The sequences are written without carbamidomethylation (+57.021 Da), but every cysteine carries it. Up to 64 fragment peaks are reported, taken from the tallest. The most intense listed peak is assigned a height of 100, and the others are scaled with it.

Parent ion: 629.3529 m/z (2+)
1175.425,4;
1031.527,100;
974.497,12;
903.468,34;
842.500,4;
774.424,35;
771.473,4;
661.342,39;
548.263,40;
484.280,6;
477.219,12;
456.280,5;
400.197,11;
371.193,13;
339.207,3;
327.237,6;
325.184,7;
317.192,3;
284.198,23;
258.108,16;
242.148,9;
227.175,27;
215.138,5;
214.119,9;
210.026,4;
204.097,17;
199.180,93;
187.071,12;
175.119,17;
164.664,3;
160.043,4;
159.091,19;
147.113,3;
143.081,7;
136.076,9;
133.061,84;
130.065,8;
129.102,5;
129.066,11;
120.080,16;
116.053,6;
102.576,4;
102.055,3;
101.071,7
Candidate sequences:
  LLGAELLACAAR, 99%
Chemical formula: C54H96N16O16S
Calculated mass: 1256.6911 Da
Precursor mass error: +0.1 ppm
Explained intensity: 68%
Bonds covered: 9 of 11
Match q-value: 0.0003
Observed mass: 1256.691 Da
Order not fixed by the main ion series: none
Matched peaks: y1 = 175.119, y3 = 317.192, y4 = 477.219, y5 = 548.263, y6 = 661.342, y7 = 774.424, y8 = 903.468, y9 = 974.497, y10 = 1031.527, b2 = 227.175, b3 = 284.198, b5 = 484.280, a2 = 199.180, a5 = 456.280, int(GA-CO) = 101.071, int(GA) = 129.066, int(AA) = 143.081, int(LGA) = 242.148, int(GAE) = 258.108, int(LGAE) = 371.193, imm E = 102.055

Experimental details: The proteins underwent trypsin digestion. Spectra were acquired on Orbitrap Fusion. Fragment peaks have been charge-reduced to 1+ wherever their charge could be determined.